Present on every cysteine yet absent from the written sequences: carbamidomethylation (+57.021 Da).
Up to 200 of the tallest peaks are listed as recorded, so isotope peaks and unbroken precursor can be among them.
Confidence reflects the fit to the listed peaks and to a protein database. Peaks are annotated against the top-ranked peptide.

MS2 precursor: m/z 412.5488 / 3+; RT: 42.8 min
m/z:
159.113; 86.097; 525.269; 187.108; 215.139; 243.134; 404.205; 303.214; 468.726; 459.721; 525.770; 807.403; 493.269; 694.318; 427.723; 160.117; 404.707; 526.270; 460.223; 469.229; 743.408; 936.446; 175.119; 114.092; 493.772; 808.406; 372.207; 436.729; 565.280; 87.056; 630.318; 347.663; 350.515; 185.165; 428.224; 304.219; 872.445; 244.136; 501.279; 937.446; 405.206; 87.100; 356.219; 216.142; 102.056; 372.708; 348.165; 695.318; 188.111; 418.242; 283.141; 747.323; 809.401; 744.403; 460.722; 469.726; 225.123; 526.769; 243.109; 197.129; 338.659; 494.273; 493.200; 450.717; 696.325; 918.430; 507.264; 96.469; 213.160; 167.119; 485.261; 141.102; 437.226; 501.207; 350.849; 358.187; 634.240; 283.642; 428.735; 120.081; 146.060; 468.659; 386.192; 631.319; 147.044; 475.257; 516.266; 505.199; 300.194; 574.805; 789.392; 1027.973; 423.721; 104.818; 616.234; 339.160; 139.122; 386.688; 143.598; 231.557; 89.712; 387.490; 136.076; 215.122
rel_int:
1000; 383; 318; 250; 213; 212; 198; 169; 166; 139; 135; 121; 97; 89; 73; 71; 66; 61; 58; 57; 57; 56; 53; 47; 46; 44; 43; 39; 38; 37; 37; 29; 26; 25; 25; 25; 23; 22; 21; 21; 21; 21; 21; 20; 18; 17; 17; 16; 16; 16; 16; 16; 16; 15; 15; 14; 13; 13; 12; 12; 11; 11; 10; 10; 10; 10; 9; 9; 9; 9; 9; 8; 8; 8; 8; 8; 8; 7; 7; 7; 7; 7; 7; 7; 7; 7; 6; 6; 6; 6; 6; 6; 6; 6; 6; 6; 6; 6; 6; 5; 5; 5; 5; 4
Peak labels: 159.113 [a2]; 86.097 [imm. L/I]; 525.269 [y8²⁺]; 187.108 [b2]; 215.139 [internal IE-CO]; 243.134 [internal IE]; 404.205 [y6²⁺]; 303.214 [y2]; 468.726 [y7²⁺]; 459.721 [y7-H2O²⁺]; 525.770 [y8²⁺ M+1]; 807.403 [y6]; 493.269 [y8-CH4SO²⁺]; 694.318 [y5]; 160.117 [a2 M+1]; 404.707 [y6²⁺ M+1]; 526.270 [y8²⁺ M+2]; 460.223 [y7-H2O²⁺ M+1]; 469.229 [y7²⁺ M+1]; 743.408 [y6-CH4SO]; 936.446 [y7]; 175.119 [y1]; 493.772 [y8-CH4SO²⁺ M+1]; 808.406 [y6 M+1]; 372.207 [y6-CH4SO²⁺]; 436.729 [y7-CH4SO²⁺]; 565.280 [y4]; 630.318 [y5-CH4SO]; 347.663 [y5²⁺]; 350.515 [y8³⁺]; 185.165 [internal VI-CO]; 304.219 [y2 M+1]; 872.445 [y7-CH4SO]; 244.136 [internal IE M+1]; 501.279 [y4-CH4SO]; 937.446 [y7 M+1]; 405.206 [y6²⁺ M+2]; 87.100 [imm. L/I M+1]; 356.219 [internal IEL]; 216.142 [internal IE-CO M+1]; 102.056 [imm. E]; 372.708 [y6-CH4SO²⁺ M+1]; 348.165 [y5²⁺ M+1]; 695.318 [y5 M+1]; 188.111 [b2 M+1]; 418.242 [y3]; 283.141 [y4²⁺]; 460.722 [y7-H2O²⁺ M+2]; 469.726 [y7²⁺ M+2]; 225.123 [internal IE-H2O]; 526.769 [y8²⁺ M+3]; 338.659 [y5-H2O²⁺]; 494.273 [y8-CH4SO²⁺ M+2]; 696.325 [y5 M+2]; 918.430 [y7-H2O]; 213.160 [internal VI]; 485.261 [internal IELE]; 437.226 [y7-CH4SO²⁺ M+1]; 350.849 [y8³⁺ M+1]; 283.642 [y4²⁺ M+1]; 631.319 [y5-CH4SO M+1]; 516.266 [y8-H2O²⁺]; 505.199 [internal LEM(+15.99)D]; 300.194 [b3]; 574.805 [y9²⁺]; 789.392 [y6-H2O]; 339.160 [y5-H2O²⁺ M+1]; 143.598 [y2-NH3²⁺]
Peptide matches:
1) SVIELEM(+15.99)DKR | 0.99
Modifications: oxidation on M7
Formula: C51H90N14O19S
Precursor error: +1.5 ppm
Bonds covered: 9 of 9
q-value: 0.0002
Order taken from the database: none

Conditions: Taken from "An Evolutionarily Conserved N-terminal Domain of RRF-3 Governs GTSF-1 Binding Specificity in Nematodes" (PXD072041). The study covers Caenorhabditis briggsae and Pristionchus pacificus. Recorded for this sample: material: whole animals (gravid adults); genotype: wild type; treatment: IgG control (rabbit IgG); time: adult; extract: immunoprecipitation. The protease used was trypsin. The mass spectrometer used was Q Exactive Plus, with HCD as the fragmentation method.